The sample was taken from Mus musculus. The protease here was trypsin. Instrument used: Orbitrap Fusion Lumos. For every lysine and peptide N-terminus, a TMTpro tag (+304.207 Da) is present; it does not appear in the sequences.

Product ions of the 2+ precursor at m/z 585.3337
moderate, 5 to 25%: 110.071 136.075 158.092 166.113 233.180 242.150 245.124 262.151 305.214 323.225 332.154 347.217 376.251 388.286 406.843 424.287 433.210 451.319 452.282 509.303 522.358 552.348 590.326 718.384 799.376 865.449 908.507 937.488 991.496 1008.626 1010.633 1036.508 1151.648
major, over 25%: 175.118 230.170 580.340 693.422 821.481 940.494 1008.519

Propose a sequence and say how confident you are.
FGALQSSR
Match confidence: very high, 99%

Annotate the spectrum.
* 158.092 = y1-NH3
* 175.118 = y1
* 242.150 = int LQ
* 245.124 = y2-NH3
* 262.151 = y2
* 305.214 = intact tag
* 332.154 = y3-NH3
* 424.287 = a1
* 452.282 = b1
* 509.303 = b2
* 552.348 = a3
* 580.340 = b3
* 590.326 = y5
* 693.422 = b4
* 718.384 = y7
* 821.481 = b5
* 908.507 = b6

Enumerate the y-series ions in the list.
y1, y2, y5 and y7.